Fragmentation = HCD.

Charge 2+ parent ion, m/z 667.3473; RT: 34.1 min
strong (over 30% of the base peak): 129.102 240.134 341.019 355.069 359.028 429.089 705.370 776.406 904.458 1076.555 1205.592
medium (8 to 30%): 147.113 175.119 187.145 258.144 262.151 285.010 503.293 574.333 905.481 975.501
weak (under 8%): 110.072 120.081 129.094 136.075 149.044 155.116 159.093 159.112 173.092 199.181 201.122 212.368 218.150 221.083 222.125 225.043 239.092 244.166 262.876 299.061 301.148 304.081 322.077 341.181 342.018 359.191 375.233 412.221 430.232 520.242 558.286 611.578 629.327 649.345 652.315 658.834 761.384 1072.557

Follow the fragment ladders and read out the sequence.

The precursor's neutral mass is 1332.680 Da, given m/z 667.3473 and charge 2+.

For the y series, read from the C-terminus and start from water plus a proton (19.018):
y1 175.119: +156.101 = R
y2 262.151: +87.032 = S
y3 375.233: +113.082 = L/I
y4 503.293: +128.060 = Q
y5 574.333: +71.040 = A
y6 705.370: +131.037 = M
y7 776.406: +71.036 = A
y8 904.458: +128.052 = Q
y9 975.501: +71.043 = A
y10 1076.555: +101.054 = T
y11 1205.592: +129.037 = E
Last y ion to MH+: 128.10 = K

b ladder as read from the N-terminus, with a proton (1.007) as the base:
b2 258.144: +257.137 = maybe E + K, or R + T; order not shown
b3 359.191: +101.047 = T
b4 430.232: +71.041 = A
b5 558.286: +128.054 = Q
b6 629.327: +71.041 = A
b(n) 1072.557: +443.230 = a gap, left open
Between the last b ion and the whole peptide (MH+ - H2O): 243.12 = maybe D + K, or G + W, or R + S; order not shown

This spectrum was matched to KETAQAMAQLSR, which has a computed mass of 1332.682 Da. The ladders do not distinguish L from I.

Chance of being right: 0.99
Assignments: 173.092 internal TA, 175.119 y1, 201.122 internal LS, 240.134 b2-H2O, 258.144 b2, 262.151 y2, 301.148 internal TAQ, 341.181 b3-H2O, 359.191 b3, 375.233 y3, 412.221 b4-H2O, 430.232 b4, 503.293 y4, 558.286 b5, 574.333 y5, 629.327 b6, 658.834 parent-NH3²⁺, 705.370 y6, 776.406 y7, 904.458 y8, 975.501 y9, 1072.557 b10, 1076.555 y10, 1205.592 y11